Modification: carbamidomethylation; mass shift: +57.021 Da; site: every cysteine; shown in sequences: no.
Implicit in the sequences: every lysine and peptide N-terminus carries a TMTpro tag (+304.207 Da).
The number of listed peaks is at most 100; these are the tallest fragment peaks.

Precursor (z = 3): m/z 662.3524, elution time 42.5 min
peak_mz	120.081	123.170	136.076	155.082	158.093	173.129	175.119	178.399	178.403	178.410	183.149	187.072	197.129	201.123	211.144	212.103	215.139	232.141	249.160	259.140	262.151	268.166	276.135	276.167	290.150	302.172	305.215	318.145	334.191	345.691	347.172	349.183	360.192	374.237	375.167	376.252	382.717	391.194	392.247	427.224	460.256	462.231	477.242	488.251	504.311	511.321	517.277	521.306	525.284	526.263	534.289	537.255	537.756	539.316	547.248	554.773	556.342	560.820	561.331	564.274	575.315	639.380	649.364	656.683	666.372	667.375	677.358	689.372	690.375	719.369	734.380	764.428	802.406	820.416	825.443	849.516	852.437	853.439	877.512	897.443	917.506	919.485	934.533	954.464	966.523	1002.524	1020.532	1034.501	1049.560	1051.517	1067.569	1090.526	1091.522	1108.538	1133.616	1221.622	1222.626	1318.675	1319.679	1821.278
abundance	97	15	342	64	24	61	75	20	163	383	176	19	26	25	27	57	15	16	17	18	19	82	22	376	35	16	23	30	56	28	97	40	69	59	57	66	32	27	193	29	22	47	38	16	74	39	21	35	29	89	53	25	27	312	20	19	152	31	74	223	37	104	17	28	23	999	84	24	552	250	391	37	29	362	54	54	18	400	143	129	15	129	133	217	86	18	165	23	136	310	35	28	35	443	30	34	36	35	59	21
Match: SFQPLGPGYGISQSSR
Confidence: secure, 99%
Intensity explained: 55%; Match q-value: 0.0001; From protein: Isoform 3 of CLIP-associating protein 2 (CLASP2, O75122-3); Position in protein: 779-794; Residues the ladder does not order: none
Fragment assignments: 120.08 (immonium F), 136.08 (immonium Y), 155.08 (internal-GP), 158.09 (y1-NH3), 173.13 (internal-IS-CO), 175.12 (y1), 183.15 (internal-PL-CO), 201.12 (internal-IS), 211.14 (internal-PL), 212.10 (internal-GPG), 262.15 (y2), 268.17 (internal-PLG), 276.14 (internal-FQ), 305.22 (intact tag), 318.15 (internal-PGY), 349.18 (y3), 375.17 (internal-GPGY), 392.25 (b1), 477.24 (y4), 488.25 (internal-PGYGI), 511.32 (a2), 521.31 (b2-H2O), 526.26 (y10(2+)), 539.32 (b2), 547.25 (y5-NH3), 554.77 (y11(2+)), 564.27 (y5), 639.38 (a3), 649.36 (b3-H2O), 656.68 (p-NH3(3+)), 667.38 (b3), 677.36 (y6), 734.38 (y7), 764.43 (b4), 849.52 (a5), 877.51 (b5), 897.44 (y8), 917.51 (b6-NH3), 934.53 (b6), 954.46 (y9), 1034.50 (y10-NH3), 1051.52 (y10), 1090.53 (y11-H2O), 1091.52 (y11-NH3), 1108.54 (y11), 1221.62 (y12), 1222.63 (y12+i), 1318.68 (y13)

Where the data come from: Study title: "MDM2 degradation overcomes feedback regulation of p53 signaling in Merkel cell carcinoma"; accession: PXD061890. The biological material was derived from Homo sapiens. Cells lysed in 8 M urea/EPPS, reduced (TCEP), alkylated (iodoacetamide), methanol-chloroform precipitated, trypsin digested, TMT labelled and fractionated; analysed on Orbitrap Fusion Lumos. Protease used: trypsin. Spectra from Orbitrap Fusion Lumos, fragmentation method HCD.